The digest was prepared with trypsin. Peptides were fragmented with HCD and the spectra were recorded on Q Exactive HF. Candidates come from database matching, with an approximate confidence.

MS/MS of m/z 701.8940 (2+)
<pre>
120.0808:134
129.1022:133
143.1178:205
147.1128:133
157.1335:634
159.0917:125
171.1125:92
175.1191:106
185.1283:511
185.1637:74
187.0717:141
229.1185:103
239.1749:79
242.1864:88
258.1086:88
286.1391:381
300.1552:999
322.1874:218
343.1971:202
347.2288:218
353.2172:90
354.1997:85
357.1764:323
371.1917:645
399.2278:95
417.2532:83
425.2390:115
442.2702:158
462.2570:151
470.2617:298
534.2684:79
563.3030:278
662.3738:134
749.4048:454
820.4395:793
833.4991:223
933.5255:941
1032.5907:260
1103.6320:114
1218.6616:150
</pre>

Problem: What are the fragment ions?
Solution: [(147.11, "y1"), (347.23, "y3"), (462.26, "y4"), (563.30, "y5"), (662.37, "y6"), (749.40, "y7"), (820.44, "y8"), (933.53, "y9"), (1032.59, "y10"), (1103.63, "y11"), (1218.66, "y12"), (185.13, "b2"), (300.16, "b3"), (371.19, "b4"), (470.26, "b5"), (129.10, "y1-H2O"), (242.19, "y2-H2O"), (157.13, "a2"), (343.20, "a4"), (143.12, "AV-CO internal"), (171.11, "AV internal"), (187.07, "DA internal"), (229.12, "LD internal"), (286.14, "DAV internal")]

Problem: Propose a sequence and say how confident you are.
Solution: ALDAVIASVTDSLK
Reliability: firm

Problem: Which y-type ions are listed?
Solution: y1, y3, y4, y5, y6, y7, y8, y9, y10, y11 and y12.